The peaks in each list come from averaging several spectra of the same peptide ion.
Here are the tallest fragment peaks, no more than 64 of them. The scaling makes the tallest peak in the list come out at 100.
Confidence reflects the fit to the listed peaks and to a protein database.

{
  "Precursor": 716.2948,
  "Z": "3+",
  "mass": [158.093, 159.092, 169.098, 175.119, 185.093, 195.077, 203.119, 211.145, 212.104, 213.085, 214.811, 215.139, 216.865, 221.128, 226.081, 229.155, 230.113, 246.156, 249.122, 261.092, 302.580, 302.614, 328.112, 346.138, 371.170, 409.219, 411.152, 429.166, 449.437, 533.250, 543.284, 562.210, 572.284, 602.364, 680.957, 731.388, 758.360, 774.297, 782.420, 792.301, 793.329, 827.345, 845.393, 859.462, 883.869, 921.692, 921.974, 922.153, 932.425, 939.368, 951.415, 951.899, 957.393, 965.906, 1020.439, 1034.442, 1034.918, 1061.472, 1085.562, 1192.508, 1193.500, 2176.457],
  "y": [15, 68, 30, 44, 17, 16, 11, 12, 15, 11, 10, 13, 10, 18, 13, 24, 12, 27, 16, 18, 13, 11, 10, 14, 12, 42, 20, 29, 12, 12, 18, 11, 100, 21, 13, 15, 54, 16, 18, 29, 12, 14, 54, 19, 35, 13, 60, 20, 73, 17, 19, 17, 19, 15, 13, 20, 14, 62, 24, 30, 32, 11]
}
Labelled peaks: 175.119 y1 +R, 246.156 y2 +A, 409.219 y3 +Y, 572.284 y4 +Y, 758.360 y5 +W, 845.393 y6 +S, 932.425 y7 +S, 1061.472 y8 +E, 213.085 b2 +E[Glu->pyro-Glu]T, 328.112 b3 +D, 429.166 b4 +T, 792.301 b7 +FDT, 939.368 b8 +F, 158.093 y1-NH3, 371.170 y5-NH3++, 195.077 b2-H2O, 411.152 b4-H2O, 774.297 b7-H2O, 185.093 a2, 221.128 int TF-CO, 249.122 int TF, 159.092 Imm-W
Matches:
  E[Glu->pyro-Glu]TDTFDTFM[Oxidation]ESSWYYAR [99%]
Mods: cyclisation to pyroglutamate on E1 and oxidation on M9
Formula: C97H127N21O33S
Backbone bonds with an ion: 13 of 16
Source protein: Leucine--tRNA ligase (leuS, P07813)
Stretches of unproven order: E1-T2, F5-T7

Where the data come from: Material from Escherichia coli was analysed. Precursors were fragmented using HCD.